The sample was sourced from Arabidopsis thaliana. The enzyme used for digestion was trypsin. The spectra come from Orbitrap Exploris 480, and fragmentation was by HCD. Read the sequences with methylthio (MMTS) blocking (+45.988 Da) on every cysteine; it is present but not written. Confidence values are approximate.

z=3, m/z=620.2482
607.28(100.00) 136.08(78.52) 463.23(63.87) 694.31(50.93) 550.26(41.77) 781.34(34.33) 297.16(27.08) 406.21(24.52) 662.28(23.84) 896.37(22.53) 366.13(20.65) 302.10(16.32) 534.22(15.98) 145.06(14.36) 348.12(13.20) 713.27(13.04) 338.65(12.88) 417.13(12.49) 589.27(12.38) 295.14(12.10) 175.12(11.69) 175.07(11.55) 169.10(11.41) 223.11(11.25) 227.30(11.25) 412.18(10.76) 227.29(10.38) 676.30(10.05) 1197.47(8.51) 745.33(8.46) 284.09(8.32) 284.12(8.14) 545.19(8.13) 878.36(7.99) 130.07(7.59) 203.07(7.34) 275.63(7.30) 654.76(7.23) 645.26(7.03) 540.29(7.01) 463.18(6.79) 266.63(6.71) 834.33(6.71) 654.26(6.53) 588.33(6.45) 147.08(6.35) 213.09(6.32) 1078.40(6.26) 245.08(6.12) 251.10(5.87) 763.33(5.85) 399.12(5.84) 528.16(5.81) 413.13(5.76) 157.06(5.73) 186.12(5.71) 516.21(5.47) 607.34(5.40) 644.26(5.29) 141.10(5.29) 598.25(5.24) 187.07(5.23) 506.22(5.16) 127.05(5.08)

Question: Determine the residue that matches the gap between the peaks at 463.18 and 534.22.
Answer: The residue mass of alanine (A) is 71.04, which matches the gap of 71.04.

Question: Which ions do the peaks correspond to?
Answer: y1 +R 175.12; y4 +GSS 406.21; y5 +G 463.23; y6 +S 550.26; y6^2 275.63; y7 +G 607.28; y8 +S 694.31; y9 +S 781.34; y10 +D 896.37; y13 +N[Deamidated]GE 1197.47; b2 +YS 251.10; b3 +D 366.13; b4 +P 463.18; b5 +A 534.22; b6 +Q 662.28; b8 +N[Deamidated]G 834.33; b10 +ED 1078.40; y6-H2O^2 266.63; y7-H2O 589.27; y7-H2O^2 295.14; y8-H2O 676.30; y8-H2O^2 338.65; y9-H2O 763.33; y10-H2O 878.36; y14-H2O^2 654.26; b3-H2O 348.12; b5-H2O 516.21; b6-H2O 644.26; b6-NH3 645.26; a2 223.11; a5 506.22; int. SG-H2O 127.05; int. PA-CO 141.10; int. SG 145.06; int. SS-CO 147.08; int. SS-H2O 157.06; int. PA 169.10; int. SS 175.07; int. GE 187.07; int. SD 203.07; int. DP 213.09; int. ED 245.08; int. N[Deamidated]GE-H2O 284.09; int. DPA 284.12; int. PAQ 297.16; int. N[Deamidated]GE 302.10; int. DPAQ 412.18; int. N[Deamidated]GED 417.13; int. PAQN[Deamidated]GE 598.25; immonium Y 136.08; y14-H2O^2 M+1 654.76

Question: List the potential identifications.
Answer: YSDPAQN[Deamidated]GEDSSGSGGSSR
Posterior probability: 0.95